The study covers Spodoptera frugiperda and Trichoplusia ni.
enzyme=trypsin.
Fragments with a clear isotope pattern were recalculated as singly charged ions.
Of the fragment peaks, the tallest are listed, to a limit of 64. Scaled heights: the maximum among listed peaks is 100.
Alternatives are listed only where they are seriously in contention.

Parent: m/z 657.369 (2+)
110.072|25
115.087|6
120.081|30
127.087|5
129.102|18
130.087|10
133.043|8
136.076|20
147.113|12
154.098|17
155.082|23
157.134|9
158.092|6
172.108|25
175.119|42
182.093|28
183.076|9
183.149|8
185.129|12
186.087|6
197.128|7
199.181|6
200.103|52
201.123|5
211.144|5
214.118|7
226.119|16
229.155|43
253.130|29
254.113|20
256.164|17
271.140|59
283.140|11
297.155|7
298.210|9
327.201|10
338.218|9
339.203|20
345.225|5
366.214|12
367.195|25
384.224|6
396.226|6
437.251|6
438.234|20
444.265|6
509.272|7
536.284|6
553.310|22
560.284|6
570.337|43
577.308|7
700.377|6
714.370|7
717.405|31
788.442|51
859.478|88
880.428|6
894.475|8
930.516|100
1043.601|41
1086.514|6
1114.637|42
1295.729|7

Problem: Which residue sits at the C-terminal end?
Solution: R (arginine).

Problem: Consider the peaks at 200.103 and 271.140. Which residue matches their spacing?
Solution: For a gap of 71.037, the match is alanine (A), with residue mass 71.037.

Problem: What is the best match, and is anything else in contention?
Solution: QAALAAAFPQGIR, probability 0.99

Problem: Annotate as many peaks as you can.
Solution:
- 175.119: y1 +R
- 345.225: y3 +GI
- 570.337: y5 +PQ
- 717.405: y6 +F
- 788.442: y7 +A
- 859.478: y8 +A
- 930.516: y9 +A
- 1043.601: y10 +L
- 1114.637: y11 +A
- 200.103: b2 +QA
- 271.140: b3 +A
- 384.224: b4 +L
- 158.092: y1-NH3
- 553.310: y5-NH3
- 700.377: y6-NH3
- 182.093: b2-H2O
- 183.076: b2-NH3
- 253.130: b3-H2O
- 254.113: b3-NH3
- 366.214: b4-H2O
- 367.195: b4-NH3
- 437.251: b5-H2O
- 438.234: b5-NH3
- 509.272: b6-NH3
- 172.108: a2
- 157.134: internal AL-CO
- 185.129: internal AL
- 186.087: internal QG
- 214.118: internal AAA
- 226.119: internal PQ
- 256.164: internal AAL
- 283.140: internal PQG
- 327.201: internal AALA
- 396.226: internal PQGI
- 120.081: F immonium

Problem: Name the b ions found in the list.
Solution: b2, b3 and b4.

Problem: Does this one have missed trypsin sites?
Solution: No missed cleavages.